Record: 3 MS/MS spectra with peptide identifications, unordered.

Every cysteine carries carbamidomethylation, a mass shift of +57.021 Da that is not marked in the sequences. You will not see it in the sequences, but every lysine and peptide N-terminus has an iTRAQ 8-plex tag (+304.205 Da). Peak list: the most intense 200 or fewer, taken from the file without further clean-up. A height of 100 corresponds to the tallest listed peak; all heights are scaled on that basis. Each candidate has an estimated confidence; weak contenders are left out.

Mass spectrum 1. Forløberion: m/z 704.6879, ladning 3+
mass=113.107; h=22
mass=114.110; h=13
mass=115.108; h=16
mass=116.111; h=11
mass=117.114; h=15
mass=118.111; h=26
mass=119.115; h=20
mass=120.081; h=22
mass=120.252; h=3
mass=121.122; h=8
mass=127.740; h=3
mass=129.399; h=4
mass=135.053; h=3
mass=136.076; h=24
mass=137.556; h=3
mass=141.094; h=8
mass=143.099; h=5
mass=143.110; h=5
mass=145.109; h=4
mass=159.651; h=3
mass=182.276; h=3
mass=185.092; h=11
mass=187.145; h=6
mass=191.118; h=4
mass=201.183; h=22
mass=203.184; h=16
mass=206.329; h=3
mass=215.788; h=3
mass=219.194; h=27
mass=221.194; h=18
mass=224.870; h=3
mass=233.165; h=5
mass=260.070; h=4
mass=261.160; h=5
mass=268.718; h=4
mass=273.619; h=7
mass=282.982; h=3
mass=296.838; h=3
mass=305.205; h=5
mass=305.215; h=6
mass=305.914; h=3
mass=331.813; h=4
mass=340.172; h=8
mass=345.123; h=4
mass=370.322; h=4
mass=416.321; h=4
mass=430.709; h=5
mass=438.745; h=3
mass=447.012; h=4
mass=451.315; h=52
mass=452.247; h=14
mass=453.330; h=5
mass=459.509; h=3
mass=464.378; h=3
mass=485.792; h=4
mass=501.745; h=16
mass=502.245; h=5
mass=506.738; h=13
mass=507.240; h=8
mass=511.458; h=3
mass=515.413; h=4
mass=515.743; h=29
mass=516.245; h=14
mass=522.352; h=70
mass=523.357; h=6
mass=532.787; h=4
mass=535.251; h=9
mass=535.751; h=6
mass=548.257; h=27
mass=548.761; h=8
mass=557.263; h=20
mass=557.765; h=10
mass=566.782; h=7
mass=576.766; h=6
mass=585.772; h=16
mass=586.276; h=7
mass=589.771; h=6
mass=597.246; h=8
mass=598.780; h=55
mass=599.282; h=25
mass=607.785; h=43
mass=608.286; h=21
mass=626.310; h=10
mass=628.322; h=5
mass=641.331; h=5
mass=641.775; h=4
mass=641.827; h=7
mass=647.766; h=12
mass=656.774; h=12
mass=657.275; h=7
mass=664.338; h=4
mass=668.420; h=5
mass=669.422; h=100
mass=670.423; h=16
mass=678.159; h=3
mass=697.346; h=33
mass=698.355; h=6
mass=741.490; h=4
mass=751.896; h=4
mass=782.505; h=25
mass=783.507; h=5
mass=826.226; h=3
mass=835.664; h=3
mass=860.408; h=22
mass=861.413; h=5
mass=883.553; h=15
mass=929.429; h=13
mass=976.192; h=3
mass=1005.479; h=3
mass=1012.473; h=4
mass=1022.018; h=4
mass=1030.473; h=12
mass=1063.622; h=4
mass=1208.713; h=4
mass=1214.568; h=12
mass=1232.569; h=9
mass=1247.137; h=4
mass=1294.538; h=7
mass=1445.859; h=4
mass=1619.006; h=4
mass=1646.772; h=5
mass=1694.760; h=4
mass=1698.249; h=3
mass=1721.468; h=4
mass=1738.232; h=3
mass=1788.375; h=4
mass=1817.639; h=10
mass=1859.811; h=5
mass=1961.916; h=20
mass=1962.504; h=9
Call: M[Oxidation]SSAYS[Phospho]TTTLFAK - 0.85 or M[Oxidation]SSAYST[Phospho]TTLFAK - 0.15
Localization is not certain.
Mods: oxidation on M1 and phosphorylation on S6
Cleavages seen: 9 of 12
Neutral mass: 2111.042 Da
Peak annotations, taking the likeliest candidate: 113.107 tag reporter | 114.110 tag reporter | 115.108 tag reporter | 116.111 tag reporter | 117.114 tag reporter | 118.111 tag reporter | 119.115 tag reporter | 121.122 tag reporter | 136.076 immonium Y | 305.215 whole tag | 451.315 y1 | 452.247 b1 | 522.352 y2 | 523.357 y2 13C | 626.310 b3 | 669.422 y3 | 670.423 y3 13C | 697.346 b4 | 698.355 b4 13C | 782.505 y4 | 783.507 y4 13C | 860.408 b5 | 861.413 b5 13C | 883.553 y5 | 929.429 b6-H3PO4 | 1030.473 b7-H3PO4 | 1232.569 b9-H3PO4

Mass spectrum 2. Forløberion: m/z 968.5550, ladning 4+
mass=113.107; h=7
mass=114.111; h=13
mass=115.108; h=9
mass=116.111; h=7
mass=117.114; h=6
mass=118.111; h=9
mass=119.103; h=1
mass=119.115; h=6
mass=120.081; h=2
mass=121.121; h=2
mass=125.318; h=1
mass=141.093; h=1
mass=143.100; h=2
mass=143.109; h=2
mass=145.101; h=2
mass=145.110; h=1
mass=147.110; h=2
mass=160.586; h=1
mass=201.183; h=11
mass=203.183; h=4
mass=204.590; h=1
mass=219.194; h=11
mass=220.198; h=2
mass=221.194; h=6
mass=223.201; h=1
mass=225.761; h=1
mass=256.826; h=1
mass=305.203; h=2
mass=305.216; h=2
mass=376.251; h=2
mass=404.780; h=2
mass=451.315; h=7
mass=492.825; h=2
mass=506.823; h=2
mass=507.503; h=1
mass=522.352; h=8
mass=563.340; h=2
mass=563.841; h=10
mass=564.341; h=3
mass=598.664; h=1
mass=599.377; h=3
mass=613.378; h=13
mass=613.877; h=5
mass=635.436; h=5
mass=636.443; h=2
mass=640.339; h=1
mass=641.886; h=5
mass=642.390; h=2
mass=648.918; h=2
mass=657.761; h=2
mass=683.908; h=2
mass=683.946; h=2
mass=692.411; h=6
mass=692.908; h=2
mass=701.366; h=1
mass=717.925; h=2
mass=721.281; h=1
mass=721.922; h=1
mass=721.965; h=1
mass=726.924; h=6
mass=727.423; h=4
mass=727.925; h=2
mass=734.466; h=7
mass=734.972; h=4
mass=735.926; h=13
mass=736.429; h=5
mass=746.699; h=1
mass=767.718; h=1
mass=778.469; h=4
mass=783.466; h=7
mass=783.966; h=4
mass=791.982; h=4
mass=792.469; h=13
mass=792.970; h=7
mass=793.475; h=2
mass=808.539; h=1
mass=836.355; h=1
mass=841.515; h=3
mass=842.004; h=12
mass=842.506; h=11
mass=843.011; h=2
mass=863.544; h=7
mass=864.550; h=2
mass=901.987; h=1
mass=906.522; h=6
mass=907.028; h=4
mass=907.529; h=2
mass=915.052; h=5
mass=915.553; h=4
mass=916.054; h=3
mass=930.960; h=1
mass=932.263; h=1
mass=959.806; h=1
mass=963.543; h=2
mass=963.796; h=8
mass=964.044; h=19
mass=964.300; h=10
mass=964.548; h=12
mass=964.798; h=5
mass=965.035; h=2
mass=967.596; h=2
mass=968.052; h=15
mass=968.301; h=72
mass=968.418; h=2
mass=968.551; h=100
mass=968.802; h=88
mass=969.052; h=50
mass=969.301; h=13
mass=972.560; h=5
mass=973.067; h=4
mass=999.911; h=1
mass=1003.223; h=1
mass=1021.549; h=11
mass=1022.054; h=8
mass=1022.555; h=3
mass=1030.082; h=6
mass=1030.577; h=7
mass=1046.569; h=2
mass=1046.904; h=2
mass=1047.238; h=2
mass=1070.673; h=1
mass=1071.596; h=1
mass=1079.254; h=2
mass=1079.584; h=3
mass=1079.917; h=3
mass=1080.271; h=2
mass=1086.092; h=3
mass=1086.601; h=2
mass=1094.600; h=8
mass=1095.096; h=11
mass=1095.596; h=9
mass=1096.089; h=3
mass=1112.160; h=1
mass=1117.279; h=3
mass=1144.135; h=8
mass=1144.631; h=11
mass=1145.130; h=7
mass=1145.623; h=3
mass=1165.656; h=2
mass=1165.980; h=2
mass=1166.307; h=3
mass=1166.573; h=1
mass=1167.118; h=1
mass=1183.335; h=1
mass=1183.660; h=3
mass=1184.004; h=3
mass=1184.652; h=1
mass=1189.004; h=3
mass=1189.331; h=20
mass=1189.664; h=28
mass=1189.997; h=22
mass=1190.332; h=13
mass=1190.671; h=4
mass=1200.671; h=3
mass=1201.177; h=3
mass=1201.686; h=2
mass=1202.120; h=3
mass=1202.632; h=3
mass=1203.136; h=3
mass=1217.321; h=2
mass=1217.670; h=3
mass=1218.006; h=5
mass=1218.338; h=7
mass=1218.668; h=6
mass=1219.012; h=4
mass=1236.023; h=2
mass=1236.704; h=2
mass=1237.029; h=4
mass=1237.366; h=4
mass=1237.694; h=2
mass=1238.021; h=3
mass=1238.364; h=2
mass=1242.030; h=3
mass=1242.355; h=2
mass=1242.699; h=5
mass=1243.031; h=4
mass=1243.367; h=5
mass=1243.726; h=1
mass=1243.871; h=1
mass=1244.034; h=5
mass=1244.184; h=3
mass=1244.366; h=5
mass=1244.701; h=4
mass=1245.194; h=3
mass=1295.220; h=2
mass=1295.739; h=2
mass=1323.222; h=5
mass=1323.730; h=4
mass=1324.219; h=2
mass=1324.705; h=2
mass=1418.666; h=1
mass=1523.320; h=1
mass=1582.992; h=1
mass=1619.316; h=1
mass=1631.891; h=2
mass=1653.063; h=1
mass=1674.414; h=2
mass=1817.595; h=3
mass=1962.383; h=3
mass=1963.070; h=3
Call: AKGFNVGTSLVEDDFVDTAKEVLAK via the M+1 peak - 0.99
Mods: only the fixed ones
Cleavages seen: 21 of 24
Neutral mass: 3870.191 Da (M+1 peak)
Peak annotations: 113.107 tag reporter | 114.111 tag reporter | 115.108 tag reporter | 116.111 tag reporter | 117.114 tag reporter | 118.111 tag reporter | 119.103 tag reporter | 119.115 tag reporter | 121.121 tag reporter | 305.216 whole tag | 376.251 b1 | 404.780 b2^2 | 451.315 y1 | 506.823 b4^2 | 522.352 y2 | 563.841 b5^2 | 564.341 b5^2 13C | 613.378 b6^2 | 613.877 b6^2 13C | 635.436 y3 | 636.443 y3 13C | 641.886 b7^2 | 642.390 b7^2 13C | 683.908 b8-NH3^2 | 683.946 y7^2 | 692.411 b8^2 | 692.908 b8^2 13C | 726.924 b9-H2O^2 | 727.423 b9-H2O^2 13C | 727.925 b9-H2O^2 13C2 | 734.466 y8^2 | 734.972 y8^2 13C | 735.926 b9^2 | 736.429 b9^2 13C | 783.466 b10-H2O^2 | 783.966 b10-H2O^2 13C | 791.982 y9^2 | 792.469 b10^2 | 792.970 b10^2 13C | 793.475 b10^2 13C2 | 808.539 b2 | 841.515 y10^2 | 842.004 b11^2 | 842.506 b11^2 13C | 843.011 b11^2 13C2 | 863.544 y5 | 864.550 y5 13C | 906.522 b12^2 | 907.028 b12^2 13C | 907.529 b12^2 13C2 | 915.052 y11^2 | 915.553 y11^2 13C | 916.054 y11^2 13C2 | 963.543 y12-H2O^2 | 963.796 p-H2O^4 | 964.044 b13^2 | 964.548 b13^2 13C | 965.035 b13^2 13C2 | 968.301 p^4 | 968.551 p^4 13C | 968.802 p^4 13C2 | 969.052 p^4 13C3 | 972.560 y12^2 | 973.067 y12^2 13C | 1003.223 b20^3 | 1021.549 b14^2 | 1022.054 b14^2 13C | 1022.555 b14^2 13C2 | 1030.082 y13^2 | 1030.577 y13^2 13C | 1079.254 b22^3 | 1079.584 b22^3 13C | 1079.917 b22^3 13C2 | 1086.092 b15-H2O^2 | 1086.601 b15-H2O^2 13C | 1094.600 y14^2 | 1095.096 y14^2 13C | 1095.596 y14^2 13C2 | 1096.089 y14^2 13C3 | 1144.135 y15^2 | 1144.631 y15^2 13C | 1145.130 y15^2 13C2 | 1145.623 y15^2 13C3 | 1165.656 y24^3 | 1165.980 y24^3 13C | 1166.307 y24^3 13C2 | 1200.671 y16^2 | 1201.177 y16^2 13C | 1201.686 y16^2 13C2 | 1202.120 b17^2 | 1202.632 b17^2 13C | 1203.136 b17^2 13C2 | 1244.184 y17^2 | 1244.701 y17^2 13C | 1245.194 y17^2 13C2 | 1323.222 y19^2 | 1323.730 y19^2 13C | 1324.219 y19^2 13C2 | 1324.705 y19^2 13C3 | 1523.320 y23-NH3^2

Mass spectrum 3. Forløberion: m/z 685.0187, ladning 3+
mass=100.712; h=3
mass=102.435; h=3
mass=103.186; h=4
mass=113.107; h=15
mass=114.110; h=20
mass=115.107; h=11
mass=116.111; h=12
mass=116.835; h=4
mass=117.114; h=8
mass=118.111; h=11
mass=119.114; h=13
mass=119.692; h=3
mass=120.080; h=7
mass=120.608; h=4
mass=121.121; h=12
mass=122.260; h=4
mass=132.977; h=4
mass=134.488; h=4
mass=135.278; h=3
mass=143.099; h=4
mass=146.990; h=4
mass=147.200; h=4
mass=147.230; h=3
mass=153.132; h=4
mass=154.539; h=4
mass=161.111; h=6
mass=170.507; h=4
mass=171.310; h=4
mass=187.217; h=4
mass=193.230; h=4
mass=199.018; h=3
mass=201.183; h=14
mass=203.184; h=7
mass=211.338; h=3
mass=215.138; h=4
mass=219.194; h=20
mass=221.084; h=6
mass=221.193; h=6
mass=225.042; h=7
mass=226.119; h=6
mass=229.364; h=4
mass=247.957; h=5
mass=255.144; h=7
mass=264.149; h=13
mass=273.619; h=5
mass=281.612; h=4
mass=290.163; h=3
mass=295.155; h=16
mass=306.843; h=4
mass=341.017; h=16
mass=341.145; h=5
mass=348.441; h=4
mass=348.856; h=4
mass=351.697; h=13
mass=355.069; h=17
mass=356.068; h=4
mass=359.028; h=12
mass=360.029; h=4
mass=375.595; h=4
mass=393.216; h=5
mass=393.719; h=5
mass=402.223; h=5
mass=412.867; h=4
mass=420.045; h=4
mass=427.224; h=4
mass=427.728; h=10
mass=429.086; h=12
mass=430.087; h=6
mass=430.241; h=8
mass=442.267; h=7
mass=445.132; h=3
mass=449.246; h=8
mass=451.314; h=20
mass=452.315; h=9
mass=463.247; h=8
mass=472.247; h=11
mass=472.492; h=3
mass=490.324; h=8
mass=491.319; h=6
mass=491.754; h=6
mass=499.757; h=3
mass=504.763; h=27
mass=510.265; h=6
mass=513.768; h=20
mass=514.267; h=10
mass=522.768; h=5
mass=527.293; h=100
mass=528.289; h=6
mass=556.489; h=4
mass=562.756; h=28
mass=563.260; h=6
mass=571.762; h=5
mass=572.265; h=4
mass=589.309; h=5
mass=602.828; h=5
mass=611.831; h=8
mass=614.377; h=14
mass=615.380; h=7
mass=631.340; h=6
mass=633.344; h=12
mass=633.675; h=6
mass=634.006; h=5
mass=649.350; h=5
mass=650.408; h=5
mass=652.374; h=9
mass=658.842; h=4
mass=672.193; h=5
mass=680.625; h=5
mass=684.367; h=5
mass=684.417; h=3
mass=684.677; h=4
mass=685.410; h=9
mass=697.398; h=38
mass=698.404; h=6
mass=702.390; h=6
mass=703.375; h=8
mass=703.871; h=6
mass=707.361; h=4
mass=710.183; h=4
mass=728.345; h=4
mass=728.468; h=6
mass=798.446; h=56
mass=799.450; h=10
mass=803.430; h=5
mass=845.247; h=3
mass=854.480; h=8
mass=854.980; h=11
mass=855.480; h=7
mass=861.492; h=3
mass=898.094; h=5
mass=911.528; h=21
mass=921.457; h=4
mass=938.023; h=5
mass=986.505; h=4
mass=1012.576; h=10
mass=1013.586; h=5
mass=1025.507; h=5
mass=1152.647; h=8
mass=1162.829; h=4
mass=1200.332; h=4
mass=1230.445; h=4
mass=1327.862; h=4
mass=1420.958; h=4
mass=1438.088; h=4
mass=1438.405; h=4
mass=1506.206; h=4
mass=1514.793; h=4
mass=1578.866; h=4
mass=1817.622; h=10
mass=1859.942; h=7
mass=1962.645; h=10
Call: HM[Oxidation]ITS[Phospho]ATLTGIPSAPR - 0.95
Mods: oxidation on M2 and phosphorylation on S5
Cleavages seen: 10 of 15
Neutral mass: 2052.034 Da
Peak annotations: 113.107 tag reporter | 114.110 tag reporter | 115.107 tag reporter | 116.111 tag reporter | 117.114 tag reporter | 118.111 tag reporter | 119.114 tag reporter | 121.121 tag reporter | 215.138 int. IT | 255.144 y2-NH3 | 264.149 y5^2 | 295.155 b2^2 | 351.697 b3^2 | 393.216 b4-H2O^2 | 393.719 b4-H2O^2 13C | 402.223 b4^2 | 430.241 y4 | 442.267 b1 | 472.247 b6-H3PO4^2 | 510.265 y5-NH3 | 522.768 b7-H3PO4^2 | 527.293 y5 | 528.289 y5 13C | 562.756 b7-H2O^2 | 563.260 b7-H2O^2 13C | 571.762 b7^2 | 572.265 b7^2 13C | 589.309 b2 | 697.398 y7 | 698.404 y7 13C | 702.390 b3 | 798.446 y8 | 799.450 y8 13C | 803.430 b4 | 911.528 y9 | 1012.576 y10 | 1013.586 y10 13C | 1152.647 y12-H3PO4

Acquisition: The sample was sourced from Phaeodactylum tricornutum. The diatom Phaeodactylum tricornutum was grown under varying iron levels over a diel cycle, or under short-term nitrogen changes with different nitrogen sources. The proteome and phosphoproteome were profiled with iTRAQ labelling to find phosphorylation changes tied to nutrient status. The instrument used was LTQ Orbitrap Velos.